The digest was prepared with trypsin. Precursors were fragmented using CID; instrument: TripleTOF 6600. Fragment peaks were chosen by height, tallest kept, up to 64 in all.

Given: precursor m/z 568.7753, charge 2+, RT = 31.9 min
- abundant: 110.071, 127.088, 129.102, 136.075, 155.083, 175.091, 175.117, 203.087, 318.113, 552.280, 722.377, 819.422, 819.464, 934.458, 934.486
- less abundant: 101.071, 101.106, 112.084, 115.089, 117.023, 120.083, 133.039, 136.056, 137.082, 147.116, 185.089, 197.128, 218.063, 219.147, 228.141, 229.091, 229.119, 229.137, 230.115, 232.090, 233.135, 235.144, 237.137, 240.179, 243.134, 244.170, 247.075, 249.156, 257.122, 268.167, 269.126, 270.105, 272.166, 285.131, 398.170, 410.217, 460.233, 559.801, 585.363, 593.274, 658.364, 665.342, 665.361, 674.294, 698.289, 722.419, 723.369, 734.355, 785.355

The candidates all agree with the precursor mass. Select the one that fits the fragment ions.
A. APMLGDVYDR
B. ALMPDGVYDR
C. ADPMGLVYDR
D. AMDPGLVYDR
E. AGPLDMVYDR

D.

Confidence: firm
Peak labels:
  175.117 y_1
  552.280 y_4
  665.361 y_5
  722.377 y_6
  819.422 y_7
  410.217 y_7++
  934.458 y_8
  203.087 b_2
  318.113 b_3
  175.091 a_2
  247.075 MD internal
  270.105 DPG internal
  136.075 Y immonium